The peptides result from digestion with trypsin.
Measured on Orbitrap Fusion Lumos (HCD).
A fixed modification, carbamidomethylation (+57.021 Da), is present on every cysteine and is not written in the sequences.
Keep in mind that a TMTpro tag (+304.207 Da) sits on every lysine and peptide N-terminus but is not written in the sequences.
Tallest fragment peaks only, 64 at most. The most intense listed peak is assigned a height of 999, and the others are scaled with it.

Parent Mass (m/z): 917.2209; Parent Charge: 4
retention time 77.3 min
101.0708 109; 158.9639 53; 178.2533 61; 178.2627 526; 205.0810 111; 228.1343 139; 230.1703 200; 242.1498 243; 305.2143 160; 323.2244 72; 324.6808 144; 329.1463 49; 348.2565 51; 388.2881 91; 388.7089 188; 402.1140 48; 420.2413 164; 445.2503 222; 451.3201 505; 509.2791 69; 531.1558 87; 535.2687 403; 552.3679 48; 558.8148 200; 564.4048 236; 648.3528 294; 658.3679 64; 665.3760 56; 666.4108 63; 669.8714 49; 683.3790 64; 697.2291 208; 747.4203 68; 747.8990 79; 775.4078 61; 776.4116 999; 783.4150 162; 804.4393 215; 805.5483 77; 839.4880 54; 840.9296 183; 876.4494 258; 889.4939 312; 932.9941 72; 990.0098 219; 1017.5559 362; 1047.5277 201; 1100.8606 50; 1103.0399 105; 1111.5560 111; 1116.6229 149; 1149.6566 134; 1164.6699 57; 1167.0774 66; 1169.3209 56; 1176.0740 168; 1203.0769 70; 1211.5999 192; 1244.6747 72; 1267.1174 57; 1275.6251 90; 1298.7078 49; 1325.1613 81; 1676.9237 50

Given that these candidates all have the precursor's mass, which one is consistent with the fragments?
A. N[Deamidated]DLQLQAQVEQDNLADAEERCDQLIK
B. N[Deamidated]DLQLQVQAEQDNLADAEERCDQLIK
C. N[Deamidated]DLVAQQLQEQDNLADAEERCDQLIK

B, sequence N[Deamidated]DLQLQVQAEQDNLADAEERCDQLIK. b and y ions matched to peaks: 20 for A, 24 for B and 17 for C.

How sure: 99%
Fragment ions:
776.4116 b4
451.3201 y1
535.2687 b2
1017.5559 b6
889.4939 b5
648.3528 b3
876.4494 y12^2+
242.1498 int. LQ
564.4048 y2
990.0098 y14^2+
1047.5277 y15^2+
1211.5999 y18^2+
840.9296 y11^2+
1176.0740 y17^2+
420.2413 b1
783.4150 y10^2+
305.2143 intact tag
1116.6229 b7
228.1343 int. QV
1111.5560 y16^2+
101.0708 Q immonium
1103.0399 y16-NH3^2+
1275.6251 y19^2+
1325.1613 y20^2+
747.8990 y9^2+
805.5483 y4
932.9941 y13^2+
1244.6747 b8
1203.0769 y18-NH3^2+
1167.0774 y17-H2O^2+
683.3790 y8^2+
1267.1174 y19-NH3^2+
329.1463 int. QAE